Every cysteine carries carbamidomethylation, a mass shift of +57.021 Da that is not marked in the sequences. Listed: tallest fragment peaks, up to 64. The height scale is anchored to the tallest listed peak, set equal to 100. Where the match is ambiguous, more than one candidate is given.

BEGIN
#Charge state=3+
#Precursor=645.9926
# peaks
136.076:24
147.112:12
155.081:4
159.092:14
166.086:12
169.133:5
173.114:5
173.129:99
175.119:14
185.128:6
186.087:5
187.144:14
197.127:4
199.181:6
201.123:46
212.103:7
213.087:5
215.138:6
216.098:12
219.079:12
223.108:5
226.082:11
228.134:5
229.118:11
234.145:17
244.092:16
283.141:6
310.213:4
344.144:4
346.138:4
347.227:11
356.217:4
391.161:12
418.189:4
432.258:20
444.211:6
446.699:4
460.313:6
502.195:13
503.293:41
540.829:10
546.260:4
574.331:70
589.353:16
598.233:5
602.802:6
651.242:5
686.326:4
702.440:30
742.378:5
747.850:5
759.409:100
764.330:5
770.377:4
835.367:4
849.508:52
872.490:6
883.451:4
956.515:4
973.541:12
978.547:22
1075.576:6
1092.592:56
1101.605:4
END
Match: MSMTEALAGATINAAASLGR - 99%
Formula: C79H138N24O28S2
Monoisotopic mass: 1934.9554 Da
Cleavages seen: 12 of 19
Organism: Nematostella vectensis
Measured neutral mass: 1934.956 Da
What each peak is: y3²⁺ (173.114), y1 (175.119), b2 (219.079), y4 (432.258), y5 (503.293), y6 (574.331), b6 (651.242), y8-NH3 (742.378), y8 (759.409), b7 (764.330), b8 (835.367), y9 (872.490), y10-NH3 (956.515), y10 (973.541), y12 (1101.605)

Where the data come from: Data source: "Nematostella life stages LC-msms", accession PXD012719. Organism of origin: Nematostella vectensis. Digestion protease: trypsin. The mass spectrometer used for acquisition was Q Exactive. The software merged each recognised isotope cluster into one peak at charge 1.